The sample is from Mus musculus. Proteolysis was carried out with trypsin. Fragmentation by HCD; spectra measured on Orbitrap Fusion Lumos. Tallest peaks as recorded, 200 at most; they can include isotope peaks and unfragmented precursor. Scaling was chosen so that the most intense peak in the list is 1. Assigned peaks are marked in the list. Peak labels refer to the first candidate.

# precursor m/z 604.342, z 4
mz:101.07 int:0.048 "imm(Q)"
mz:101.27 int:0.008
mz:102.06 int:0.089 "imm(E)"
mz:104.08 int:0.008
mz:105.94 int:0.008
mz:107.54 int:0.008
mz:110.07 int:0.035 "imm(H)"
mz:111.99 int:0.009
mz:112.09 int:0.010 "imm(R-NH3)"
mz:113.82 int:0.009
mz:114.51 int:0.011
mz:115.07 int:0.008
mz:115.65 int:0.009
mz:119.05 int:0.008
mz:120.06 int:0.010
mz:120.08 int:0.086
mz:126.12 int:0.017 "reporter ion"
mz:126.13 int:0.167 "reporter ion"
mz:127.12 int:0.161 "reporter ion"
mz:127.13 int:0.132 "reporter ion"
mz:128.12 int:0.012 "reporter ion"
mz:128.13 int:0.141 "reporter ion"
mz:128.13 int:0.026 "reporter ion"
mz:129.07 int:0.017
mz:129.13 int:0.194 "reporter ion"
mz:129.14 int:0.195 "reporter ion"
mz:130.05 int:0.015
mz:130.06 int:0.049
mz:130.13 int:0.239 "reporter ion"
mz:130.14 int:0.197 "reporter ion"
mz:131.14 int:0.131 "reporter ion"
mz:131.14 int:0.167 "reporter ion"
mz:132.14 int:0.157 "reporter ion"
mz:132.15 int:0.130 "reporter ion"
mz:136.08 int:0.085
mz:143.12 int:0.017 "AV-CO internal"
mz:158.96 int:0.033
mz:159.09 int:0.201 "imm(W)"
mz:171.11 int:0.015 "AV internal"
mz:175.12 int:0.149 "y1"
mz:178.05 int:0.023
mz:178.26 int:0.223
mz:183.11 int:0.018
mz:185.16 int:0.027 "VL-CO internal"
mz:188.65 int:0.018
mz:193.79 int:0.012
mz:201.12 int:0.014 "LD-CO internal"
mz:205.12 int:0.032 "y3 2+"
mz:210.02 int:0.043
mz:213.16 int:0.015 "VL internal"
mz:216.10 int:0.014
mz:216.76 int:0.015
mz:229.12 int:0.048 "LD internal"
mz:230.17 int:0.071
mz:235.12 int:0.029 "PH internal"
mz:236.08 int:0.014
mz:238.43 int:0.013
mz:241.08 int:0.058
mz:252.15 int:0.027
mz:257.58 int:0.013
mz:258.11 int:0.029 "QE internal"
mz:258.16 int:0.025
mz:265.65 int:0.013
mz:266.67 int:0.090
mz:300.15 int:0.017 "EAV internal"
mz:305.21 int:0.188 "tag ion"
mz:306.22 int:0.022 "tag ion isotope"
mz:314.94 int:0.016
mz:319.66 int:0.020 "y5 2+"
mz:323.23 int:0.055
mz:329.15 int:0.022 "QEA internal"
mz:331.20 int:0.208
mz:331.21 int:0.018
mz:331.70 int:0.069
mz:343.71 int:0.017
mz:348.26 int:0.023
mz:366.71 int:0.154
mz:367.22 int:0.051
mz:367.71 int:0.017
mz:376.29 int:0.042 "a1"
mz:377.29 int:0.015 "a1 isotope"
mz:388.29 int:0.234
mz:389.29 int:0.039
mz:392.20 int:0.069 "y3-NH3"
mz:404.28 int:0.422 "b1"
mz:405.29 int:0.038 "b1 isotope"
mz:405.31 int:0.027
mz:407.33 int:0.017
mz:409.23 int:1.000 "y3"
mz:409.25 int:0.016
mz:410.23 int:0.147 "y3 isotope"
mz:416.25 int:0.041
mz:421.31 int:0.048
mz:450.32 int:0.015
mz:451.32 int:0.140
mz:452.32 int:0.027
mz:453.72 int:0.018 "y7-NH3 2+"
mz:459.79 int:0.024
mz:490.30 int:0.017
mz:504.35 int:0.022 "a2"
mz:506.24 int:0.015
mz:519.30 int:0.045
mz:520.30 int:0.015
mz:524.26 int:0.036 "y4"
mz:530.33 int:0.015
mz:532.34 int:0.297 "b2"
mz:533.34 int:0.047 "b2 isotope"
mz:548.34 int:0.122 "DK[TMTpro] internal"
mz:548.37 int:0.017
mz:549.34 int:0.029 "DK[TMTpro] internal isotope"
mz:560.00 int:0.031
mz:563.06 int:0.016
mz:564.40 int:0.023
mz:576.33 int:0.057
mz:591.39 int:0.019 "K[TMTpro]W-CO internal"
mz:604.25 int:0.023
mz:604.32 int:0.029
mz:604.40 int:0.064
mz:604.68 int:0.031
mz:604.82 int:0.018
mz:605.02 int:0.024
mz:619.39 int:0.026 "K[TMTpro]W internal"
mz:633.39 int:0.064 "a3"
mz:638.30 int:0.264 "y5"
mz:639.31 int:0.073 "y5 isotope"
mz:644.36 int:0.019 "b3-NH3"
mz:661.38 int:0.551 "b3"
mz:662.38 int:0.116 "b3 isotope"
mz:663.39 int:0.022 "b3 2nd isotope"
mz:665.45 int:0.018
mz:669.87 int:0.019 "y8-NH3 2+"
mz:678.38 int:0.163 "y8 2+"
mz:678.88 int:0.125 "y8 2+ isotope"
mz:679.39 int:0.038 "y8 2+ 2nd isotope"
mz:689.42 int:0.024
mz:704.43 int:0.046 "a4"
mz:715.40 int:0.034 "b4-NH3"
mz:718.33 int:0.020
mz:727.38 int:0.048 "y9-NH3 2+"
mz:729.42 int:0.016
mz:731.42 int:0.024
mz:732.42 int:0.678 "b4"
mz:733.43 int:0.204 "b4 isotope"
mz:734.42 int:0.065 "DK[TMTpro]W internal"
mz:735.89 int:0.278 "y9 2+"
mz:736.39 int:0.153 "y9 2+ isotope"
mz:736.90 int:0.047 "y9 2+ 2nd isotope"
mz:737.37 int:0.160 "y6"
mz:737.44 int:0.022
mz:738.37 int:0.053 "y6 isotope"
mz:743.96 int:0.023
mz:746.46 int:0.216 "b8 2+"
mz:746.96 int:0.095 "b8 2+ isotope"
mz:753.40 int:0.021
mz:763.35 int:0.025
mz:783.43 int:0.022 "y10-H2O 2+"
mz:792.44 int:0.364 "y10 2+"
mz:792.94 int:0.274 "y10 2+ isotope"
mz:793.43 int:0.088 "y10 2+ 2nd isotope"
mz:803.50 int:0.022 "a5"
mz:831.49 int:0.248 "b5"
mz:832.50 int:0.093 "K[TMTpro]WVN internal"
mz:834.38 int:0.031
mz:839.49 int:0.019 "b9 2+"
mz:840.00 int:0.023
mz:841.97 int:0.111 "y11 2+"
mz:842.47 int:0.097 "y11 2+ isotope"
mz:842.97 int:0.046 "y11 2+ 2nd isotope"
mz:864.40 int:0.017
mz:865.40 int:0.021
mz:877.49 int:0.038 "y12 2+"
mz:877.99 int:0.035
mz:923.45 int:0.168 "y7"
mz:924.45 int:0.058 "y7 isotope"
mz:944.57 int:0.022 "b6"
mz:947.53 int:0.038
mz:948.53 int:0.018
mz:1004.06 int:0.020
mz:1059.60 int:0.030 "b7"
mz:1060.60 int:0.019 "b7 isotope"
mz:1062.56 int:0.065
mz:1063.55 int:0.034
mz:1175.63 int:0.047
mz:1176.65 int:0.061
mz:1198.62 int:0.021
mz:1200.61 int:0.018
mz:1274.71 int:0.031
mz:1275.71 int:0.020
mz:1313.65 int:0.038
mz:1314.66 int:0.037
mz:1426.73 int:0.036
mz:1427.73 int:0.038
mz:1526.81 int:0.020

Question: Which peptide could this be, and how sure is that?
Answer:
1. [TMTpro]-VQEAVLDK[TMTpro]WVNDPHR, confident, 99%

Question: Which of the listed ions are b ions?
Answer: b1, b2, b3, b4, b5, b6, b7, b8 and b9.

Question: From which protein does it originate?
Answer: Golgi phosphoprotein 3 (Golph3, Q9CRA5), residues 217 to 231.

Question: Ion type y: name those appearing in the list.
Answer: y1, y3, y4, y5, y6, y7, y8, y9, y10, y11 and y12.

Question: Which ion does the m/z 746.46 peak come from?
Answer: m/z 746.46, ion b8 2+, the first 8 residues (VQEAVLDK), charge 2+.